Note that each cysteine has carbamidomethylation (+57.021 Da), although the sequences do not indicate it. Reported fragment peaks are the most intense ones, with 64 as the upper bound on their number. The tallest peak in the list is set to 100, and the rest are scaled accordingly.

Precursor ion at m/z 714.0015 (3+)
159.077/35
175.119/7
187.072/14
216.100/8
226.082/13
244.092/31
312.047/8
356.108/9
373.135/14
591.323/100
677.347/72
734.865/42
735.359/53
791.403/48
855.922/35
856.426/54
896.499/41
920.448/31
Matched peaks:
a2: 159.077
y1: 175.119
b2: 187.072
int NE-CO: 216.100
int NE-H2O: 226.082
int NE: 244.092
int NEE: 373.135
y10^2: 591.323
y12^2: 677.347
y13^2: 734.865
y14^2: 791.403
y15^2: 855.922
y15^2+i: 856.426
y8: 896.499
y16^2: 920.448
Leading candidate: DANEEIDGDERPVTSHLSR
P(correct): 0.99
Precursor error: -0.1 ppm; Matched intensity: 89%; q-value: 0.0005

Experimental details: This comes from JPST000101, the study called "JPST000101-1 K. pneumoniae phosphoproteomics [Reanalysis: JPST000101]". The sample material stems from Klebsiella pneumoniae. Phosphoproteomics of bacteria using a phosphopeptide enrichment protocol designed to identify over 1000 phosphopeptides from a single bacterial sample, used to define serine/threonine phosphorylation motifs. Recorded for this sample: extract: phosphopeptide enrichment. Proteolysis: trypsin. Spectra from TripleTOF 5600.